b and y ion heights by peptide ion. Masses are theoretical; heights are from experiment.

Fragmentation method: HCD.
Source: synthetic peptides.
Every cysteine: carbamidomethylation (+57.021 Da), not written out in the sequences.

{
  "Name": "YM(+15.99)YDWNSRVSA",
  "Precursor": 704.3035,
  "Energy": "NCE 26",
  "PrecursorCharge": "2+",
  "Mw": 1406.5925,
  "ions": [[177.087, 5, "y2"], [311.106, 49, "b2"], [432.257, 4, "y4"], [474.169, 6, "b3"], [519.289, 10, "y5"], [549.254, 3, "y9²⁺"], [566.729, 11, "b8²⁺"], [589.196, 8, "b4"], [616.264, 12, "b9²⁺"], [622.772, 4, "y10²⁺"], [633.331, 18, "y6"], [659.780, 8, "b10²⁺"], [819.411, 26, "y7"], [934.438, 29, "y8"], [1097.501, 100, "y9"], [1132.452, 4, "b8"], [1244.536, 3, "y10"]]
}

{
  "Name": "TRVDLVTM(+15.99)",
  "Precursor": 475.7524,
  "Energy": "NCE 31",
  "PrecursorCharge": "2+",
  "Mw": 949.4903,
  "ions": [[166.053, 90, "y1"], [258.156, 3, "b2"], [267.101, 94, "y2"], [357.224, 2, "b3"], [366.169, 2, "y3"], [393.229, 3, "b7²⁺"], [472.251, 73, "b4"], [585.336, 100, "b5"], [684.404, 91, "b6"], [785.452, 22, "b7"]]
}

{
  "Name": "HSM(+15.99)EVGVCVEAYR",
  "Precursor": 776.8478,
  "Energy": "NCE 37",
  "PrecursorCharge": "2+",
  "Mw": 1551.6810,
  "ions": [[175.119, 42, "y1"], [225.098, 88, "b2"], [338.182, 8, "y2"], [409.219, 31, "y3"], [501.176, 14, "b4"], [538.262, 11, "y4"], [600.245, 8, "b5"], [637.330, 16, "y5"], [756.334, 8, "b7"], [797.361, 34, "y6"], [896.429, 12, "y7"], [953.451, 100, "y8"], [1052.519, 57, "y9"], [1181.562, 48, "y10"], [1415.629, 9, "y12"]]
}

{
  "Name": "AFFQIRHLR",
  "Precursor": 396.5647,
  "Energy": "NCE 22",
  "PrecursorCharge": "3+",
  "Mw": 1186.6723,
  "ions": [[219.113, 6, "b2"], [347.727, 1, "y5²⁺"], [411.756, 6, "y6²⁺"], [485.291, 100, "y7²⁺"], [558.825, 22, "y8²⁺"]]
}

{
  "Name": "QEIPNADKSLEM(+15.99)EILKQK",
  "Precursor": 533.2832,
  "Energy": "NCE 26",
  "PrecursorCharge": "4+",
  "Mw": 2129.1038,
  "ions": [[147.113, 2, "y1"], [258.108, 3, "b2"], [275.171, 1, "y2"], [371.193, 2, "b3"], [403.266, 2, "y3"], [453.260, 2, "y7²⁺"], [454.927, 2, "y11³⁺"], [516.350, 5, "y4"], [516.948, 2, "y13³⁺"], [517.781, 2, "y8²⁺"], [554.963, 4, "y14³⁺"], [574.323, 1, "y9²⁺"], [587.313, 100, "y15³⁺"], [617.839, 5, "y10²⁺"], [625.008, 9, "y16³⁺"], [629.434, 2, "y5"], [662.007, 2, "b17³⁺"], [681.887, 2, "y11²⁺"], [739.400, 3, "y12²⁺"], [751.346, 2, "b13²⁺"], [758.477, 1, "y6"], [774.919, 4, "y13²⁺"], [831.940, 4, "y14²⁺"], [880.467, 3, "y15²⁺"]]
}

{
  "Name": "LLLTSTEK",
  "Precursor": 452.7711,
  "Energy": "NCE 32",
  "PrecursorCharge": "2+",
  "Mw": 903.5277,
  "ions": [[147.113, 5, "y1"], [227.175, 35, "b2"], [276.155, 8, "y2"], [340.259, 1, "b3"], [377.203, 11, "y3"], [464.235, 18, "y4"], [565.283, 38, "y5"], [678.367, 100, "y6"], [791.451, 23, "y7"]]
}